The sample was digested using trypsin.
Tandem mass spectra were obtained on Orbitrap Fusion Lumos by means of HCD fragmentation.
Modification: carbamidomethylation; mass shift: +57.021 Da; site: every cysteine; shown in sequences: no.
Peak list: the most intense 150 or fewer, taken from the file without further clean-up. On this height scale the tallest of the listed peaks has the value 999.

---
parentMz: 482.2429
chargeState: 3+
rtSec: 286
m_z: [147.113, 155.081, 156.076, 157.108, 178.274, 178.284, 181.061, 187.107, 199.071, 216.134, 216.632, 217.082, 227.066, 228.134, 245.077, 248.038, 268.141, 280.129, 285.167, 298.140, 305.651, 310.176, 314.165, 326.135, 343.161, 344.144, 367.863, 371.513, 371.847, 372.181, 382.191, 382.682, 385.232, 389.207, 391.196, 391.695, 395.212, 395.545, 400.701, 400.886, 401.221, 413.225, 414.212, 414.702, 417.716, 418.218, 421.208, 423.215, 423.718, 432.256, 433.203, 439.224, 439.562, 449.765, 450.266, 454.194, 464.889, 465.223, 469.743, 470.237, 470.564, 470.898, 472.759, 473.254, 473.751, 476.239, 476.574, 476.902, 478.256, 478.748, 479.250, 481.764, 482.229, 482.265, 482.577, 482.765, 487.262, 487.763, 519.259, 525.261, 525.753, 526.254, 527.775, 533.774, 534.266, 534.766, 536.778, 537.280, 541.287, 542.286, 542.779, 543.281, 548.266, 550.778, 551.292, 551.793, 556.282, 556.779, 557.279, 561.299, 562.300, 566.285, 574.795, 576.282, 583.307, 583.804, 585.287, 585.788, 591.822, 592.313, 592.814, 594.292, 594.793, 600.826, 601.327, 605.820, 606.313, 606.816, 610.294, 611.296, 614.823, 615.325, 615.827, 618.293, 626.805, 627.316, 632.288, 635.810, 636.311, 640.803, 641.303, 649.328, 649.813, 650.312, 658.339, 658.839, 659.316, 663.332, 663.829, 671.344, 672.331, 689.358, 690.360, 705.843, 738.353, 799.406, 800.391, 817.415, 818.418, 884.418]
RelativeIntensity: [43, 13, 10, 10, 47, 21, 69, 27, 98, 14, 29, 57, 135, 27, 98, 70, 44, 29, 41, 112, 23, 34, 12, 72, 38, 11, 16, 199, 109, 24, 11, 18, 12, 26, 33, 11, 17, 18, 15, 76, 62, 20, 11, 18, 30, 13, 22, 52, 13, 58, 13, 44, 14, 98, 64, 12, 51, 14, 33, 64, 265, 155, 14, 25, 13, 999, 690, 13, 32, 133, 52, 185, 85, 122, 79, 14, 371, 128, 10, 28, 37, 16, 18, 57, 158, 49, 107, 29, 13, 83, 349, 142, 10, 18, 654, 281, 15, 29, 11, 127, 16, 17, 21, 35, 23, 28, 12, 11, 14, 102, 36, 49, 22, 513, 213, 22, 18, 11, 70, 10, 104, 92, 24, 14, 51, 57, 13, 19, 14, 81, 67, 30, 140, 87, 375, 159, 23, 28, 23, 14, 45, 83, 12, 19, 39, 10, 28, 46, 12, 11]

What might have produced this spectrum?
EDVQRQQEREK (99%)

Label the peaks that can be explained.
y(1) 147.11; y(3) 432.26; y(3)++ 216.63; y(4) 561.30; y(5) 689.36; y(6) 817.42; y(7)++ 487.26; y(8)++ 551.29; y(8)+++ 367.86; y(9)++ 600.83; y(9)+++ 400.89; y(10)++ 658.34; b(2) 245.08; b(3) 344.14; b(7) 884.42; b(9)++ 585.29; b(10)++ 649.81; y(5)-H2O 671.34; y(5)-NH3 672.33; y(6)-H2O 799.41; y(6)-NH3 800.39; y(6)-NH3++ 400.70; y(7)-H2O++ 478.26; y(7)-NH3++ 478.75; y(8)-H2O++ 542.29; y(8)-NH3++ 542.78; y(9)-H2O++ 591.82; y(9)-NH3++ 592.31; y(10)-H2O++ 649.33; b(2)-H2O 227.07; b(3)-H2O 326.14; b(4)-H2O 454.19; b(5)-H2O 610.29; b(5)-H2O++ 305.65; b(6)-H2O 738.35; b(9)-H2O++ 576.28; b(10)-H2O++ 640.80; a(2) 217.08; parent-H2O+++ 476.24; internal VQ 228.13; internal QR 285.17; internal DVQ 343.16; internal QRQ 413.23; internal QER 414.21; internal QRQQ 541.29; y(9)+++ 13C 401.22; parent-H2O+++ 13C 476.57; y(7)-NH3++ 13C 479.25; y(7)++ 13C 487.76; y(8)-NH3++ 13C 543.28; y(8)++ 13C 551.79; y(4) 13C 562.30; b(9)++ 13C 585.79; y(9)-NH3++ 13C 592.81; y(9)++ 13C 601.33; b(5)-H2O 13C 611.30; b(10)-H2O++ 13C 641.30; b(10)++ 13C 650.31; y(10)++ 13C 658.84; y(5) 13C 690.36; y(6) 13C 818.42